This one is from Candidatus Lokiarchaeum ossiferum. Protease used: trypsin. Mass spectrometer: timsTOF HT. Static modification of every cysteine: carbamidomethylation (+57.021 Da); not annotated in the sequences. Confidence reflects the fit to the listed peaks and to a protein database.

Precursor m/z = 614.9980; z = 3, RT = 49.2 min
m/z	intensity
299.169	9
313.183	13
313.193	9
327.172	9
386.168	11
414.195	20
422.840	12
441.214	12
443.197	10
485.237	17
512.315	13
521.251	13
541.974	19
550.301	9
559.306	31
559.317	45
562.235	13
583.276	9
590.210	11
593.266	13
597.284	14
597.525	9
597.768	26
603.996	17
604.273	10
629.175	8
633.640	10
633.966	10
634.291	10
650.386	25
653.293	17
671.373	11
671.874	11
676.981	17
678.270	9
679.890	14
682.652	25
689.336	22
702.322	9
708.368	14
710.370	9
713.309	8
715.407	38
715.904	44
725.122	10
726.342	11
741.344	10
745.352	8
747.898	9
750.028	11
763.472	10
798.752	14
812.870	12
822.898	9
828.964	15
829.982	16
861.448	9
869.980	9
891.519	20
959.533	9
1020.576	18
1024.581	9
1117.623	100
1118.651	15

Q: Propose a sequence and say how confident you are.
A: DANIAQIPEQLEFVKK
Confidence: 99%

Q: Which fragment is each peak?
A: 414.195 [b4], 485.237 [b5], 559.317 [y9²⁺], 597.284 [internal PEQLE], 650.386 [y5], 671.373 [y11-NH3²⁺], 671.874 [y11-NH3²⁺ 13C], 679.890 [y11²⁺], 708.368 [b7-H2O], 715.407 [y12²⁺], 715.904 [y12²⁺ 13C], 763.472 [y6], 828.964 [y14²⁺], 891.519 [y7], 1020.576 [y8], 1117.623 [y9]

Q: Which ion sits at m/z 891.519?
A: The peak at m/z 891.519 belongs to y7, i.e. the last 7 residues (QLEFVKK), charge 1+.

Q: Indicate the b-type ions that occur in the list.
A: b4 and b5.